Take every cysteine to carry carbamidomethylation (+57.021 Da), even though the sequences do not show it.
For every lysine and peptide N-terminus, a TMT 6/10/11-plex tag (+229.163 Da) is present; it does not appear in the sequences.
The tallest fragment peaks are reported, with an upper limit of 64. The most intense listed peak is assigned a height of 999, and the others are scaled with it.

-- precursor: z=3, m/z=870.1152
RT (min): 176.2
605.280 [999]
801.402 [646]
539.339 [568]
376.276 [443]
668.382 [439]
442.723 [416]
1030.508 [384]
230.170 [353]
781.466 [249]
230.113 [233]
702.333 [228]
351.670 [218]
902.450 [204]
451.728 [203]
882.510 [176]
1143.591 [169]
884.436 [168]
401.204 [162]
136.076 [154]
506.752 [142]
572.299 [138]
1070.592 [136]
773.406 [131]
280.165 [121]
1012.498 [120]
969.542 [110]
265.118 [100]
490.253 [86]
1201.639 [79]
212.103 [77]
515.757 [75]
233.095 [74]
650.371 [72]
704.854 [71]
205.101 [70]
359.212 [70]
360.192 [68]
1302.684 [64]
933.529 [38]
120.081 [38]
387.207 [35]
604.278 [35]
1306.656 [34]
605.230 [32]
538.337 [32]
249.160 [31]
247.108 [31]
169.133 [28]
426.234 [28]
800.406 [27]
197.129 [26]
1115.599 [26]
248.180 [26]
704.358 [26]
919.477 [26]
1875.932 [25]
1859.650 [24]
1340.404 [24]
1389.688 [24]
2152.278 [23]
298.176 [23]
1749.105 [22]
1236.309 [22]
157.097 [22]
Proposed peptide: EMDPVTQLYTMTSTLEYK 99%
PTMs: only the fixed ones; Chemical formula: C110[13C]8H188N22[15N]2O37S2; Monoisotopic mass: 2607.3218 Da; Precursor error: +0.8 ppm; Bonds covered: 17 of 17; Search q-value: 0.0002; Source protein: CD166 antigen (ALCAM, Q13740); Position in protein: 191-208; Species: Homo sapiens; Neutral mass: 2607.324 Da; Order not shown by the fragments: none
Interpreted peaks:
605.280 [999] "b3"
801.402 [646] "b5"
539.339 [568] "y2"
376.276 [443] "y1"
668.382 [439] "y3"
442.723 [416] "unknown"
1030.508 [384] "b7"
230.170 [353] "cleaved tag"
781.466 [249] "y4"
230.113 [233] "internal TQ"
702.333 [228] "b4"
351.670 [218] "unknown"
902.450 [204] "b6"
451.728 [203] "unknown"
882.510 [176] "y5"
1143.591 [169] "b8"
884.436 [168] "b6-H2O"
401.204 [162] "unknown"
136.076 [154] "imm. Y"
506.752 [142] "unknown"
572.299 [138] "unknown"
1070.592 [136] "y7"
773.406 [131] "a5"
280.165 [121] "internal PVT-H2O"
1012.498 [120] "b7-H2O"
969.542 [110] "y6"
265.118 [100] "internal YT"
490.253 [86] "b2"
1201.639 [79] "y8"
212.103 [77] "internal TQ-H2O"
515.757 [75] "unknown"
233.095 [74] "internal TM"
650.371 [72] "y3-H2O"
704.854 [71] "unknown"
205.101 [70] "internal TM-CO"
359.212 [70] "b1"
360.192 [68] "unknown"
1302.684 [64] "y9"
933.529 [38] "unknown"
120.081 [38] "unknown"
387.207 [35] "unknown"
604.278 [35] "unknown"
1306.656 [34] "b9"
605.230 [32] "unknown"
538.337 [32] "unknown"
249.160 [31] "unknown"
247.108 [31] "internal YT-H2O"
169.133 [28] "internal PV-CO"
426.234 [28] "internal PVTQ"
800.406 [27] "unknown"
197.129 [26] "internal PV"
1115.599 [26] "a8"
248.180 [26] "unknown"
704.358 [26] "unknown"
919.477 [26] "unknown"
1875.932 [25] "unknown"
1859.650 [24] "unknown"
1340.404 [24] "unknown"
1389.688 [24] "b10-H2O"
2152.278 [23] "unknown"
298.176 [23] "internal PVT"
1749.105 [22] "unknown"
1236.309 [22] "unknown"
157.097 [22] "unknown"

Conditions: Species: Homo sapiens. Sample conditions: material: lung tissue; clinical group: never-smoker lung adenocarcinoma without EGFR or ALK alteration; extract: tryptic peptides, high-pH reversed-phase fraction, global proteome; fraction: 3. Digestion enzyme: trypsin. These are HCD spectra acquired on Q Exactive.